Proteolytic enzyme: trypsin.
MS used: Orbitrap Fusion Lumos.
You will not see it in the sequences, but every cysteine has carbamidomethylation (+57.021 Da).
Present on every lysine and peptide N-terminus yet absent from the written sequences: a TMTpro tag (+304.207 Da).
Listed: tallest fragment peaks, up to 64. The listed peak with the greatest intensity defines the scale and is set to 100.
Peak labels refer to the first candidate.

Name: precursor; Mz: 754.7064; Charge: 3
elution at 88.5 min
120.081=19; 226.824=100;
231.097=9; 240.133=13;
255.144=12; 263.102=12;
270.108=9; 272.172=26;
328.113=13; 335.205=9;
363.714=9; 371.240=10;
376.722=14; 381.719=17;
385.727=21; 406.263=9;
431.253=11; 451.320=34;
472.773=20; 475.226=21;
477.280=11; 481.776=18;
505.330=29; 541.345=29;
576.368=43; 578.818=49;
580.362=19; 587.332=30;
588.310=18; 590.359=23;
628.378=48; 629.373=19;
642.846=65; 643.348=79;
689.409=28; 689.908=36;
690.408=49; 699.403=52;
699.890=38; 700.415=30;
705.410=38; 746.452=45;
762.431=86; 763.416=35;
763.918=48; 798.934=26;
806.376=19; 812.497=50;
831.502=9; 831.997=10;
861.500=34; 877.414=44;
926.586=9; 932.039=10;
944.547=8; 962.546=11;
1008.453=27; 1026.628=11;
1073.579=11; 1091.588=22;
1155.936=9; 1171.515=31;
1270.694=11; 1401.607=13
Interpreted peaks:
475.23  y4
588.31  y5 +L
806.38  y6 +W[Dioxidation]
877.41  y7 +A
1008.45  y8 +M
1171.52  y9 +Y
1401.61  y11 +TE
406.26  b1 +T
505.33  b2 +V
576.37  b3 +A
705.41  b4 +E
762.43  b5 +G
861.50  b6 +V
962.55  b7 +T
1091.59  b8 +E
1073.58  b8-H2O
Interpretation: TVAEGVTEYMAW[Dioxidation]LNRDA (high, 90%)
Formula: C92[13C]7H153N23[15N]2O33S
Theoretical neutral mass: 2261.0959 Da
Precursor error: +0.7 ppm
Intensity explained: 27%
Backbone bonds with an ion: 13 of 16
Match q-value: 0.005
Order not fixed by the main ion series: N14-A17